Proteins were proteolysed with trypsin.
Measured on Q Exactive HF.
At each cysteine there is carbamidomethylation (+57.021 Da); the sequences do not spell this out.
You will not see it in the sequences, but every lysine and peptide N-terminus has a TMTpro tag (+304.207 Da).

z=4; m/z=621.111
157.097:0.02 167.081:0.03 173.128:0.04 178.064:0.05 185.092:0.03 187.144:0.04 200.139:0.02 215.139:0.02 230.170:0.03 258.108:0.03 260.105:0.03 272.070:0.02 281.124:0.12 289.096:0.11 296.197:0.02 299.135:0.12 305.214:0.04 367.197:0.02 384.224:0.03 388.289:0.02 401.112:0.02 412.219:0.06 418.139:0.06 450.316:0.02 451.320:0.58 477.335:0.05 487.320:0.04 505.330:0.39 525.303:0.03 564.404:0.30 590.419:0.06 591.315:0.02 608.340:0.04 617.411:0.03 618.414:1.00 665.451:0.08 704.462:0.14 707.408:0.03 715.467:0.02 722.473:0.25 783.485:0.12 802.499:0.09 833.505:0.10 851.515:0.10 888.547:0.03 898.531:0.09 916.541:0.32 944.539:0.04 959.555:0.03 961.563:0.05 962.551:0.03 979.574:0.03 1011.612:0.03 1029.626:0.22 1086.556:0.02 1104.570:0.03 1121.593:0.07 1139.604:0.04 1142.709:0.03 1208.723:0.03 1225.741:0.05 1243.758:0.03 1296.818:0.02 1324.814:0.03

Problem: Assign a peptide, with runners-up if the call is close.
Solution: SILPSNLLTVCQEGTLK
Estimated confidence: 99%

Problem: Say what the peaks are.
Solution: int(PS-CO) at 157.097, int(PS-H2O) at 167.081, int(PS) at 185.092, int(LT-CO) at 187.144, int(LT) at 215.139, int(QE) at 258.108, int(VC) at 260.105, int(PSN-H2O) at 281.124, int(CQ) at 289.096, int(PSN) at 299.135, whole tag at 305.214, int(LPSN) at 412.219, int(CQE) at 418.139, y1 at 451.320, a2 at 477.335, b2-H2O at 487.320, b2 at 505.330, int(PSNLL) at 525.303, y2 at 564.404, a3 at 590.419, b3 at 618.414, y3 at 665.451, y4-H2O at 704.462, b4 at 715.467, y4 at 722.473, b5 at 802.499, y5-H2O at 833.505, y5 at 851.515, a6 at 888.547, b6-H2O at 898.531, b6 at 916.541, y6-H2O at 961.563, y6-NH3 at 962.551, y6 at 979.574, b7-H2O at 1011.612, b7 at 1029.626, y7-H2O at 1121.593, y7 at 1139.604, b8 at 1142.709, b9-H2O at 1225.741, b9 at 1243.758, b10-H2O at 1324.814